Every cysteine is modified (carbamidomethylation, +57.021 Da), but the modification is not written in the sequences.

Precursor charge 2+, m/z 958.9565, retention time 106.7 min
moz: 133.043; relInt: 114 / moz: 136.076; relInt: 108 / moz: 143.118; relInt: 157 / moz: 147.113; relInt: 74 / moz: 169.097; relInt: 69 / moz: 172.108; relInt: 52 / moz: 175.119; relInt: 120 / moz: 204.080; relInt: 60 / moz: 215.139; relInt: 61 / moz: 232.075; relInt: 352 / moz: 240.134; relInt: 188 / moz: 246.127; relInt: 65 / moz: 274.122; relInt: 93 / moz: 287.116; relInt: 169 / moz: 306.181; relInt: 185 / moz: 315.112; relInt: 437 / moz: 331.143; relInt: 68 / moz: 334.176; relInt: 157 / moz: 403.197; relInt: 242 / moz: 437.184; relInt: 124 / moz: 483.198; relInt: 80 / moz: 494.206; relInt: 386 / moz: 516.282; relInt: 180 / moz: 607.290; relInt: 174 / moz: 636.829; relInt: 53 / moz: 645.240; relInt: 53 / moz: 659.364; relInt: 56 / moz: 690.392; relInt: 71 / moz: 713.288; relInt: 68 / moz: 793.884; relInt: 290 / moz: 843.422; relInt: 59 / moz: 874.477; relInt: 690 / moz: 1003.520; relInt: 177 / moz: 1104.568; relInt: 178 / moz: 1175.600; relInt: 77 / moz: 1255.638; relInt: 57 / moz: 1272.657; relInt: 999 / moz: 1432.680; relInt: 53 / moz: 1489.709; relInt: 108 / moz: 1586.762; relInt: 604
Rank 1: ACVPGCPATEPSPASFLR - firm, 99%
PTMs: only the fixed ones
Calculated mass: 1915.8921 Da
Intensity explained: 70%
Bonds covered: 11 of 17
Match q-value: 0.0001
Protein: Myotubularin-related protein 5 (Sbf1, Q6ZPE2)
Location: 1369-1386
Taxon: Mus musculus
Observed mass: 1915.898 Da
Order not shown by the fragments: A1-C2, P11-S12, P13-L17
Peaks accounted for: 1272.657 y12, 874.477 y8, 1586.762 y15, 315.112 int(PGC), 232.075 b2, 793.884 y15++, 403.197 int(PASF), 516.282 int(PASFL), 1104.568 y10, 1003.520 y9, 175.119 y1, 133.043 immonium C(cam), 1489.709 y14, 483.198 int(PGCPA), 1175.600 y11, 690.392 y6, 169.097 int(PA), 331.143 b3, 204.080 a2, 843.422 y16++, 1255.638 y12-NH3, 1432.680 y13, 636.829 y12++

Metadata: The specimen is from Mus musculus. Sample details: genotype: wild type. Proteolysis: trypsin. Recorded with HCD fragmentation (instrument: Q Exactive Plus).